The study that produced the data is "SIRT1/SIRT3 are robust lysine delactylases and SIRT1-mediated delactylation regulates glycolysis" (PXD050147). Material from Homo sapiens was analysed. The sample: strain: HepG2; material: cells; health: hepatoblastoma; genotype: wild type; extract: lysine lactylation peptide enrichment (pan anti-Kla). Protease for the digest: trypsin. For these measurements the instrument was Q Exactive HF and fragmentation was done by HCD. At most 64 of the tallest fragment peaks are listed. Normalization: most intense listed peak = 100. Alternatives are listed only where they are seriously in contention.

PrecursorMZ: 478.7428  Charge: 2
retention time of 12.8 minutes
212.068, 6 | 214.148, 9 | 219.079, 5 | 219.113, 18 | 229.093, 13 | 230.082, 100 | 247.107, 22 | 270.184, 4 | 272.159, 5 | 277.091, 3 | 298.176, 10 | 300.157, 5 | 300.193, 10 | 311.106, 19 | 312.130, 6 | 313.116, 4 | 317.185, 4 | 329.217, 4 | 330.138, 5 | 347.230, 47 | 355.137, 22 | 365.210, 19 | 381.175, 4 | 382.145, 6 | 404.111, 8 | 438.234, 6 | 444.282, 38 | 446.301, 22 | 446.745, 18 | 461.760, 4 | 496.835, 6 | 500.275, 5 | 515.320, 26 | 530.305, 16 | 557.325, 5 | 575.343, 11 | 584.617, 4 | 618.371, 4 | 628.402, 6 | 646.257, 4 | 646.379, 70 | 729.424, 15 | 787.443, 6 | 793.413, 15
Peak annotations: y2 +K(lac)K at 347.230; y3 +V at 446.301; y4 +E at 575.343; y5 +A at 646.379; y6 +M(ox) at 793.413; b2 +YM(ox) at 311.106; b3 +A at 382.145; y2-H2O at 329.217; y4-H2O at 557.325; b2-CH4SO at 247.107; parent-CH4SO++ at 446.745; int AEV at 300.157; int AEVK(lac) at 500.275
Assignment: YM(ox)AEVK(lac)K
Match probability: 80%
Next best: YM(ox)AEVKK(lac) (confidence 5%)
Protein: Telomerase RNA component interacting RNase (TRIR, Q9BQ61) | Protein positions: 153-159 | Species: Homo sapiens